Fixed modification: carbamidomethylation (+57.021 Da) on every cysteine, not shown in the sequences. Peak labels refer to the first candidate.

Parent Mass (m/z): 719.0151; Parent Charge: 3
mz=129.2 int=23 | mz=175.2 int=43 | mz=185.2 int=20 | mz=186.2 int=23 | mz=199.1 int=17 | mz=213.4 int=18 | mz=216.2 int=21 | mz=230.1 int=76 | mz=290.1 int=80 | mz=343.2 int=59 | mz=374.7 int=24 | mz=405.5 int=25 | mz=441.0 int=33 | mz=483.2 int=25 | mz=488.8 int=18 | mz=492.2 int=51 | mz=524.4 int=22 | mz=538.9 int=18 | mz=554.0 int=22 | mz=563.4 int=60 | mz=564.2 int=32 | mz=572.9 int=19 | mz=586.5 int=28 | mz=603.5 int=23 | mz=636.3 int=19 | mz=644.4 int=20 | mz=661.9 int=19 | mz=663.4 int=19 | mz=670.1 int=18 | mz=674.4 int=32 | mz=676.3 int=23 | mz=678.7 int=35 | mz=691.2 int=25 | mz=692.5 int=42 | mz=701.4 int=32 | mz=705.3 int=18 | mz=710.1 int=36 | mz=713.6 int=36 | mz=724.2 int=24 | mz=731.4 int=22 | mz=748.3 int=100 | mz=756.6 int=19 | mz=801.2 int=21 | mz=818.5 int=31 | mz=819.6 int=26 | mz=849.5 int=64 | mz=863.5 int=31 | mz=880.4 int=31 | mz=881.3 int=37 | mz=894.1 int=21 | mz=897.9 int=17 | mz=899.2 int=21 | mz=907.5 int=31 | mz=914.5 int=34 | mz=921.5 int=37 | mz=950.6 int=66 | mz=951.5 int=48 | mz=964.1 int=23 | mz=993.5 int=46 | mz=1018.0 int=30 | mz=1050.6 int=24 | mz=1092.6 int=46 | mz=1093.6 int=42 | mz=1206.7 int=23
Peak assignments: y(7) at 748.3; y(2) at 290.1; b(2) at 230.1; y(9) at 950.6; y(8) at 849.5; y(5) at 563.4; b(3) at 343.2; y(4) at 492.2; y(9) isotope at 951.5; b(10) at 1092.6; b(9) at 993.5; y(1) at 175.2; b(8) 2+ at 441.0; b(8) at 880.4; y(7) 2+ at 374.7; b(11) 2+ at 603.5; y(7)-NH3 at 731.4; b(6) at 644.4; y(14) 2+ at 756.6; y(11)-H2O 2+ at 572.9
Likeliest peptide: NDIEGDHVIVLTTGQASDDR
Certainty: 99%
Molecular formula: C88H143N27O36 | Error: +2.1 ppm | Share of listed intensity explained: 45% | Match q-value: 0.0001 | Residues the ladder does not order: N1-D2, E4-D6, H7-V8, G14-Q15, S17-D18

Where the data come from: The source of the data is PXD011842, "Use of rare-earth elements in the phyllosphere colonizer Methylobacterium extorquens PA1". Origin (species): Methylorubrum extorquens PA1. Recorded for this sample: strain: PA1; material: bacterial cells; setting: in planta (Arabidopsis thaliana phyllosphere). The sample was digested using trypsin. Mass spectrometer Orbitrap Fusion, fragmentation HCD. Low-resolution MS/MS; allow 0.5 m/z on fragment masses.